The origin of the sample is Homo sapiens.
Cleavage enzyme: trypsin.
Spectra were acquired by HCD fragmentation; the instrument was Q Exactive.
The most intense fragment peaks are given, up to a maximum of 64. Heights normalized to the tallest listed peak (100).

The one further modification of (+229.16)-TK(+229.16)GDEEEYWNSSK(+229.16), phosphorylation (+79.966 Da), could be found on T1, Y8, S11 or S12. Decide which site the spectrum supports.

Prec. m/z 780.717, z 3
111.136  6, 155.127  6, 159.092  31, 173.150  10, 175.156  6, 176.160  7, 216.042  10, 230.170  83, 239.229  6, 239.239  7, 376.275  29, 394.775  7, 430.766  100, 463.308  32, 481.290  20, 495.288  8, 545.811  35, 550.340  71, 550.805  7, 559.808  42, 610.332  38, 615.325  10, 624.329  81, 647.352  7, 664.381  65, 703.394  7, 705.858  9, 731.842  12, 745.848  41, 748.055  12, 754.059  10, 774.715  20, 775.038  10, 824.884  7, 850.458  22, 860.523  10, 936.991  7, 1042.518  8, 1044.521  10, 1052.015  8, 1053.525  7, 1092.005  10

ion(s): y3 at 550.340, y4 at 664.381 and b8++ at 745.848 | fits: Y8 | does not fit: S11. Checked against y3 at 550.340, y4 at 664.381 and b8++ at 745.848: Y8 fits, no fit for S12. Y8 fits b4++ at 430.766, b6++ at 559.808 and b7++ at 624.329; the alternative, T1, fails to. Site = Y8; peptide = (+229.16)-TK(+229.16)GDEEEY(+79.97)WNSSK(+229.16).

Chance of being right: 99%
Annotation: immonium W = 159.09, immonium Y(ph) = 216.04, cleaved tag = 230.17, y1 = 376.28, b4++ = 430.77, y2 = 463.31, b5++ = 495.29, y3 = 550.34, b6-H2O++ = 550.81, b6++ = 559.81, b7-H2O++ = 615.33, b7++ = 624.33, y4-NH3 = 647.35, y4 = 664.38, b8++ = 745.85, prec-H3PO4+++ = 748.06, prec-H2O+++ = 774.72, prec-NH3+++ = 775.04, y5 = 850.46, b4 = 860.52